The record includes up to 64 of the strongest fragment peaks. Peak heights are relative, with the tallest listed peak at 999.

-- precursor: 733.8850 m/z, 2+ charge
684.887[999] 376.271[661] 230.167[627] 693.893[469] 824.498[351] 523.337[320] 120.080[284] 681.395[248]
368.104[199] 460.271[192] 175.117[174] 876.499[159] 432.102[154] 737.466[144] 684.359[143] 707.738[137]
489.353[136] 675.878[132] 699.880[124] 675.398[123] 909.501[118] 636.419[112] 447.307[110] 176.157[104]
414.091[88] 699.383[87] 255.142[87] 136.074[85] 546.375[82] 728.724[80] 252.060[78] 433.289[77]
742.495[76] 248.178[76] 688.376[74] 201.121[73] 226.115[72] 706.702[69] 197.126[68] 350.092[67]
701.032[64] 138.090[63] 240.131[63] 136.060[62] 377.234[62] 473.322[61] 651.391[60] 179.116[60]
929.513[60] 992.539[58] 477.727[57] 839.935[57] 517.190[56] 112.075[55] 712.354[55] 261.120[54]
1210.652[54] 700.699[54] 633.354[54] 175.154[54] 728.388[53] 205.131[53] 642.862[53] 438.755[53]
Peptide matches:
1. [+229.1629]-FT[+79.9663]LDGIAPAPR (confidence 98%)
Modified residues: a TMT 6/10/11-plex tag on the N-terminus and phosphorylation on T2
Molecular formula: C61[13C]4H105N15[15N]O20P
Theoretical neutral mass: 1465.7533 Da
Error: +1.4 ppm
Matched intensity: 27%
Source protein: Chaperone protein DnaK (dnaK, P30721)
Location: 429-439
Protein's organism: Clostridium acetobutylicum
Matched peaks: [(120.08, "imm F"), (175.12, "y1+"), (255.14, "y2-NH3+"), (377.23, "b1+"), (460.27, "b2-H3PO4+"), (681.40, "y7+"), (684.89, "precursor-H3PO4++"), (688.38, "b4-H3PO4+"), (909.50, "y9+"), (929.51, "b7-H3PO4+"), (992.54, "y10-H3PO4+")]

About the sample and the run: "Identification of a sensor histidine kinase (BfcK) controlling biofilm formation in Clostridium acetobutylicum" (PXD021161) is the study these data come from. The origin of the sample is Clostridium acetobutylicum. Phosphoproteomic comparison of Clostridium acetobutylicum strains, including a histidine kinase (bfcK) disruptant that loses biofilm formation, grown in P2 medium. Cells were sampled at 12 h (exponential) and 36 h (solventogenesis) and analysed by TMT-labelled proteomics and phosphoproteomics. Sample details: medium: P2 fermentation medium. The protein sample was treated with trypsin for digestion. For these measurements the instrument was Q Exactive and fragmentation was done by HCD.